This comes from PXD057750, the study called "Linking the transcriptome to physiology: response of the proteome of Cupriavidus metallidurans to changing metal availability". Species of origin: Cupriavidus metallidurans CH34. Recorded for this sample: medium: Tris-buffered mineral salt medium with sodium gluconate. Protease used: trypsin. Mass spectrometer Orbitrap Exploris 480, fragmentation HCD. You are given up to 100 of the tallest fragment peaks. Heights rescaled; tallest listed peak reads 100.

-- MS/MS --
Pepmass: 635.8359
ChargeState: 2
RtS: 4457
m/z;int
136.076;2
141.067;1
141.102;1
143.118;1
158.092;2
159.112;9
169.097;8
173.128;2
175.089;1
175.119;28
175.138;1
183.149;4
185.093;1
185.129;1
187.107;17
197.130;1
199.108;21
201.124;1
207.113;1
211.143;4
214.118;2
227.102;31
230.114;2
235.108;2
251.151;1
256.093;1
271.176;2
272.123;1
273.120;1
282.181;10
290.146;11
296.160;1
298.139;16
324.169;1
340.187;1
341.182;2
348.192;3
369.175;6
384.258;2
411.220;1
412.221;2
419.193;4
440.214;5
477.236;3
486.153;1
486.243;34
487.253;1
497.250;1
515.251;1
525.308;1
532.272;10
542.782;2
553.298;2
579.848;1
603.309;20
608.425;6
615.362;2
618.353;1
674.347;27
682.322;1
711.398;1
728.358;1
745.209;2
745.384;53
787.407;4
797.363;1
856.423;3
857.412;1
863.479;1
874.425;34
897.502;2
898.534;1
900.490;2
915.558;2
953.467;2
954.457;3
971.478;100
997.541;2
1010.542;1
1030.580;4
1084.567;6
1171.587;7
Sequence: VSLPEAAALEDR, probability 99%
Modifications: none
Chemical formula: C54H91N15O20
Calculated monoisotopic mass: 1269.6565 Da
Precursor error: +0.6 ppm
Explained intensity: 87%
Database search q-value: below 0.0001
Residues the ladder does not order: L9-E10
Assigned peaks:
mz,ion
158.092,y1-NH3+
159.112,a2+
169.097,b2-H2O+
173.128,int SL-CO
175.119,y1+
183.149,int LP-CO
185.129,int AL
187.107,b2+
199.108,int PE-CO
201.124,int SL
211.143,int LP
214.118,int AAA
227.102,int PE
272.123,int EAA
273.120,y2-NH3+
282.181,b3-H2O+
290.146,y2+
298.139,int PEA
340.187,int LPE
369.175,int PEAA
411.220,int LPEA
440.214,int PEAAA
477.236,y9-H2O++
486.243,y9++
515.251,y4-NH3+
532.272,y4+
542.782,y10++
553.298,int PEAAAL
603.309,y5+
674.347,y6+
728.358,y7-NH3+
745.384,y7+
856.423,y8-H2O+
874.425,y8+
953.467,y9-H2O+
954.457,y9-NH3+
971.478,y9+
1084.567,y10+
1171.587,y11+